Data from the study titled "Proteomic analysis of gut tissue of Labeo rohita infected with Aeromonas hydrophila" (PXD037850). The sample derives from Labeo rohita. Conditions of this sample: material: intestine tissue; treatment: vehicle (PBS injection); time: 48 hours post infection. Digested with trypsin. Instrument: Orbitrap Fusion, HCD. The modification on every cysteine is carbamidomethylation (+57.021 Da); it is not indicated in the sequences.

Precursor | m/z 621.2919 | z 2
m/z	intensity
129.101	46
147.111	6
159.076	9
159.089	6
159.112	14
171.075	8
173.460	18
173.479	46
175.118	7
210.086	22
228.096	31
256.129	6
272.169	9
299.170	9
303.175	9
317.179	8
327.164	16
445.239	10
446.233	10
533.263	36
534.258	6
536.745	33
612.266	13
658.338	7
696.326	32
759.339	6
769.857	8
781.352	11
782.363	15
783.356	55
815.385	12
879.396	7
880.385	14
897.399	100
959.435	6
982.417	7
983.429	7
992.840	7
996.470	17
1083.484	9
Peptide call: ASSVNSYSSSPR
Estimated confidence: 99%
Modifications: none
Precursor error: +0.7 ppm
Intensity explained: 47%
Species: Labeo rohita
Observed mass: 1240.569 Da
Fragment annotation: b2 at 159.076, y1 at 175.118, b3-H2O at 228.096, y2 at 272.169, b4-H2O at 327.164, y4 at 446.233, y5 at 533.263, y6 at 696.326, y7 at 783.356, y8-H2O at 879.396, y8 at 897.399, y9 at 996.470